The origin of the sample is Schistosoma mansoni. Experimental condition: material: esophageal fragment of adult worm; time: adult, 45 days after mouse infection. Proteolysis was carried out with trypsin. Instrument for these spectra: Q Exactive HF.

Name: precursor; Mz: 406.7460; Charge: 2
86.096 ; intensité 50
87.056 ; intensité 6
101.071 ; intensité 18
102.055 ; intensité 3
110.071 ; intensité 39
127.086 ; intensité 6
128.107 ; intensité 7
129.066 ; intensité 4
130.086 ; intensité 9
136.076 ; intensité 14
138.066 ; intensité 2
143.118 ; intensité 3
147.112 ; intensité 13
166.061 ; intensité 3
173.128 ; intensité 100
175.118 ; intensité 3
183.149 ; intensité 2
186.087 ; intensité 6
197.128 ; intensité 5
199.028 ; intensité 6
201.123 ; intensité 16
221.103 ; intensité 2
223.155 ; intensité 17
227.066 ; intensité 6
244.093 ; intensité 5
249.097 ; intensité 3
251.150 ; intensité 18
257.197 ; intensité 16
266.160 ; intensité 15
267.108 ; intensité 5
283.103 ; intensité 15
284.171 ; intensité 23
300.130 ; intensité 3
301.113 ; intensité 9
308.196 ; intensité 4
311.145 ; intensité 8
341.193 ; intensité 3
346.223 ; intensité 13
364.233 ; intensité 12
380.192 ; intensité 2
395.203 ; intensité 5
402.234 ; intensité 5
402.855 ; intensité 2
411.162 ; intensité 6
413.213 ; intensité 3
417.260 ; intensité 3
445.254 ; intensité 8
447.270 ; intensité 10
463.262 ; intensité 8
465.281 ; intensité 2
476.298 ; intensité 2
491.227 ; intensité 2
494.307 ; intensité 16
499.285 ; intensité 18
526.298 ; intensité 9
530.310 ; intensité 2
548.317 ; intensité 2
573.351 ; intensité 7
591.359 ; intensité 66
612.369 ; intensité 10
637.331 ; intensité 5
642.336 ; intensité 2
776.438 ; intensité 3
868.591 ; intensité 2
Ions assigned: 147.112 y1; 402.234 y4; 499.285 y5; 612.369 y6; 201.123 b2; 130.086 y1-NH3; 173.128 a2; 308.196 internal LPP; 86.096 Imm-L/I
Peptide call: TVLPPSAK, 0.98
Theoretical neutral mass: 811.4804 Da
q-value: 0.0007
Taxon: Schistosoma mansoni
Measured neutral mass: 811.477 Da
Apparently also in the isolation window: HIITTQIEHK [z=3] - 251.150 b2; 284.171 y2; 364.233 b3; 413.213 y3; 465.281 b4; 526.298 y4